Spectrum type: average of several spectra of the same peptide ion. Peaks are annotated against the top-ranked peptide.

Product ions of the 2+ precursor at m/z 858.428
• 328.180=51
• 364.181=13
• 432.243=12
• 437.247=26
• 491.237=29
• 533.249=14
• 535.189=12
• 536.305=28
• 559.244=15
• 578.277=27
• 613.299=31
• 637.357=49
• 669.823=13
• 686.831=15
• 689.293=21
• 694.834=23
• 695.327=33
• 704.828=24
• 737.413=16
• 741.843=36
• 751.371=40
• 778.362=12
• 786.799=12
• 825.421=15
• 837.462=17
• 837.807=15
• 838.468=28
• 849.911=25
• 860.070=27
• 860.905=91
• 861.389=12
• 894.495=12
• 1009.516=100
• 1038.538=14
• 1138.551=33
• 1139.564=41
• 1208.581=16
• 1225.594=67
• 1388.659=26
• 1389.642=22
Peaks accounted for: 328.180 b(3), 364.181 internal IYS, 437.247 y(3), 491.237 b(4), 536.305 y(4), 578.277 b(5), 613.299 y(11)^2, 637.357 y(5), 689.293 b(6)-H2O, 694.834 y(12)^2, 695.327 y(12)^2 M+1, 751.371 y(13)^2, 837.462 y(7), 849.911 prec-NH3^2, 894.495 y(8), 1009.516 y(9), 1138.551 y(10), 1139.564 y(10) M+1, 1208.581 y(11)-NH3, 1225.594 y(11), 1388.659 y(12), 1389.642 y(12) M+1
Interpretation: DVIYSEN[Deamidated]GTVTVVYR, confident, 99%
Modifications: deamidation on N7 | Theoretical neutral mass: 1714.8414 Da | Bond coverage: 10 of 14 | Stretches of unproven order: D1-V2, T9-V10, V13-R15

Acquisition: The biological material was derived from Zea mays. Ion dissociation was performed by CID.